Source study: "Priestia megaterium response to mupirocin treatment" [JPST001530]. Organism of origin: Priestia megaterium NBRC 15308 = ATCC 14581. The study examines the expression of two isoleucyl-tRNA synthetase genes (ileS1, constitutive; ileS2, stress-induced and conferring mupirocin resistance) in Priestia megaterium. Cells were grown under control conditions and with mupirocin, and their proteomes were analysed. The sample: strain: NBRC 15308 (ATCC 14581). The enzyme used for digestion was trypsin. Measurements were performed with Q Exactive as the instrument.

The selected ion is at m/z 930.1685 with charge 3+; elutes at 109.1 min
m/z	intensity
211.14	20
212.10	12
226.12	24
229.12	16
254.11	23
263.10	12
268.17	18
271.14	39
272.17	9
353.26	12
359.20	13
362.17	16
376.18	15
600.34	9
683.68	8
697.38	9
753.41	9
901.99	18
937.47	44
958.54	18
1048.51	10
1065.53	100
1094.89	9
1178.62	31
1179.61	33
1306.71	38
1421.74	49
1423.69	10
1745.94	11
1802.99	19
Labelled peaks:
internal PL 211.14
internal VE 229.12
b(3)-NH3 254.11
internal FD 263.10
internal IGP 268.17
b(3) 271.14
y(2) 272.17
y(3) 359.20
internal VFD 362.17
internal EVF 376.18
y(5) 600.34
y(8) 937.47
y(9)-NH3 1048.51
y(9) 1065.53
y(10) 1178.62
y(11) 1306.71
y(12) 1421.74
Leading candidate: NGVEVFDIIGPLIDKIQSSYQLSPR
Match probability: 90%
Modifications: none | Calculated monoisotopic mass: 2787.4807 Da | Precursor mass error: +1.1 ppm | Intensity explained: 71% | Source protein: Putative pyruvate, phosphate dikinase regulatory protein (BG04_1536, A0A0B6AGQ5) | Protein positions: 81-105 | Protein's organism: Priestia megaterium | Precursor neutral mass: 2787.484 Da